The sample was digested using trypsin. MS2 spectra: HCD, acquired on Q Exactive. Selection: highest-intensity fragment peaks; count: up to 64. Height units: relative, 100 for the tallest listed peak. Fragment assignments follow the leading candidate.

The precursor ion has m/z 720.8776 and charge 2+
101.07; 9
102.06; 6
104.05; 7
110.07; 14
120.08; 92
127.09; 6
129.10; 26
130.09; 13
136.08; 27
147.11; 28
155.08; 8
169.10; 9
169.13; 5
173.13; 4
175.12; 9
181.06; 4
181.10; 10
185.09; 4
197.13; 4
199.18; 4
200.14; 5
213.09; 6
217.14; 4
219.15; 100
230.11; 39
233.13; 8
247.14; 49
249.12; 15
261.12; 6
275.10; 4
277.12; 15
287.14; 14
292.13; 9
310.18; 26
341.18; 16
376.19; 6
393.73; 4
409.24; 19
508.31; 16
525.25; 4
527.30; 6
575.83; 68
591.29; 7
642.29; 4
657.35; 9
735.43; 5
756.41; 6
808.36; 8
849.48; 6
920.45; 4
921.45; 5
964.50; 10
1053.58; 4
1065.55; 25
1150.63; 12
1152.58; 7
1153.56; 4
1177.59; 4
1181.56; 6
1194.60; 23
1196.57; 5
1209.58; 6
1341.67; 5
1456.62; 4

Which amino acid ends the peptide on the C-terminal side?
K = lysine.

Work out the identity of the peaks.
[(147.11, "y1"), (310.18, "y2"), (409.24, "y3"), (508.31, "y4"), (735.43, "y6"), (849.48, "y7"), (964.50, "y8"), (1065.55, "y9"), (1194.60, "y10"), (1341.67, "y11"), (247.14, "b2"), (376.19, "b3"), (129.10, "y1-H2O"), (130.09, "y1-NH3"), (219.15, "a2"), (249.12, "internal FE-CO"), (277.12, "internal FE"), (102.06, "immonium E"), (120.08, "immonium F"), (136.08, "immonium Y")]

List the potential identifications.
VFETDNNIVVYK, near certain, 99%

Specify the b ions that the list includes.
b2 and b3.

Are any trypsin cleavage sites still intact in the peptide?
It has none.